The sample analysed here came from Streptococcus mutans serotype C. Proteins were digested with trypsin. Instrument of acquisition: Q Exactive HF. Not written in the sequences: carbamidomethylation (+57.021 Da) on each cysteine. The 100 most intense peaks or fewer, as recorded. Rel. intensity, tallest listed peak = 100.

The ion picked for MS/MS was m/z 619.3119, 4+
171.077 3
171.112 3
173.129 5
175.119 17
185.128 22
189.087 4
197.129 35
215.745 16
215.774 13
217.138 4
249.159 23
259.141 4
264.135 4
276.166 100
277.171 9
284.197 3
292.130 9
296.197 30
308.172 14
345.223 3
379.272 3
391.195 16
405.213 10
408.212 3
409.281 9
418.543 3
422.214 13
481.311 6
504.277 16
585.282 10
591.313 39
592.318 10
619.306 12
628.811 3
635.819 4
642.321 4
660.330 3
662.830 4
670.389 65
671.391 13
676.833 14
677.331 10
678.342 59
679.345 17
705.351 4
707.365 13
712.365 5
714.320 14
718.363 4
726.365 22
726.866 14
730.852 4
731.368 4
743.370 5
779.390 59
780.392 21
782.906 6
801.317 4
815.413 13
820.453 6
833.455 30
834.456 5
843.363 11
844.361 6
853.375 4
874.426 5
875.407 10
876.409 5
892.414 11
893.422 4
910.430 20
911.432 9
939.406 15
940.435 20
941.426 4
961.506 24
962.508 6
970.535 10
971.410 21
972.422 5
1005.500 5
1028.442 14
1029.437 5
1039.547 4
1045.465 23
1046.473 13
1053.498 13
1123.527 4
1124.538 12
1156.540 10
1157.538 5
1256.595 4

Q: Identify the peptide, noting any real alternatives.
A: VAHNYEEQGKPVVIMTSSLDTR
Match probability: 99%

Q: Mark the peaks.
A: 171.08 TS-H2O internal, 171.11 b2, 175.12 y1, 189.09 TS internal, 197.13 PV internal, 259.14 y2-NH3, 276.17 y2, 277.17 y2 isotope, 296.20 PVV internal, 308.17 b3, 391.20 y3, 409.28 PVVI internal, 422.21 b4, 504.28 y4, 585.28 b5, 591.31 y5, 592.32 y5 isotope, 660.33 y6-H2O, 676.83 b12++, 677.33 b12++ isotope, 678.34 y6, 679.35 y6 isotope, 714.32 b6, 726.37 b13++, 726.87 b13++ isotope, 779.39 y7, 780.39 y7 isotope, 782.91 b14++, 843.36 b7, 844.36 b7 isotope, 892.41 y8-H2O, 893.42 y8-H2O isotope, 910.43 y8, 911.43 y8 isotope, 971.41 b8, 972.42 b8 isotope, 1005.50 y9-H2O, 1028.44 b9, 1029.44 b9 isotope, 1156.54 b10, 1157.54 b10 isotope